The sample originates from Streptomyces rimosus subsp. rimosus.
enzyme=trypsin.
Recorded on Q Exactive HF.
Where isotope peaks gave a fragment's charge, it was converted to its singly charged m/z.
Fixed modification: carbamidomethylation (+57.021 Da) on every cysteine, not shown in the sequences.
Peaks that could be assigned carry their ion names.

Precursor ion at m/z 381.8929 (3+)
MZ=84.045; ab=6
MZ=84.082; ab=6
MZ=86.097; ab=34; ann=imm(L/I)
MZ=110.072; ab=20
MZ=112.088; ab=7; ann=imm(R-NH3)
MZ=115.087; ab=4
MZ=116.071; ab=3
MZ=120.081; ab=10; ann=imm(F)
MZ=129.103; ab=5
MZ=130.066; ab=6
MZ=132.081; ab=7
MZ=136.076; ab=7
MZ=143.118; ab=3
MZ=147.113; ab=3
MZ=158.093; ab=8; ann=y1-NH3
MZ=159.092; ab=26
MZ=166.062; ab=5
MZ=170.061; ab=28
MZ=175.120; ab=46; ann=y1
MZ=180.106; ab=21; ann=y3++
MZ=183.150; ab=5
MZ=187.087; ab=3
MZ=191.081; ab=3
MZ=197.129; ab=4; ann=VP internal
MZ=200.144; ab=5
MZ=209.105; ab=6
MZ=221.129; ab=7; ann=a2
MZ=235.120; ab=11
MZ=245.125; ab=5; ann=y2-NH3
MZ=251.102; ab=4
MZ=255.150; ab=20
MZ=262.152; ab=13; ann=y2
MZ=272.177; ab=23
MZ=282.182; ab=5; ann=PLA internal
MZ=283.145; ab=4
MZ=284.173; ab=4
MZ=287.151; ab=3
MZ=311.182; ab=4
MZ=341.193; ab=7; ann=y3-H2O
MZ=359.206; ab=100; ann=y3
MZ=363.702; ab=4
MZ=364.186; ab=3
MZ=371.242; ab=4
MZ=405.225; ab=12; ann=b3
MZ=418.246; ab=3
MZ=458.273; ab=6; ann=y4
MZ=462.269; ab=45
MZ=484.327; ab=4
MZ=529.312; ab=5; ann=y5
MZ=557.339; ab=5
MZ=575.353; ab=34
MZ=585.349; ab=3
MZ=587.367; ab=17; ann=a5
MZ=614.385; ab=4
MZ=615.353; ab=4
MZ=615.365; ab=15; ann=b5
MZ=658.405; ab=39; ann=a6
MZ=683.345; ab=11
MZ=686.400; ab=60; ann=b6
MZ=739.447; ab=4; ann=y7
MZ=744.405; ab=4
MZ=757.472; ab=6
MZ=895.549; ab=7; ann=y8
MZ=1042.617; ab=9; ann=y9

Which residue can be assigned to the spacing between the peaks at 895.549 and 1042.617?
The observed gap, 147.068, agrees with the residue mass of phenylalanine (F), 147.068.

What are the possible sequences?
1. TFRPLAVPSR, probability 0.99

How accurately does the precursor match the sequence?
The calculated m/z equals 381.8926; accordingly, the error equals +0.7 ppm.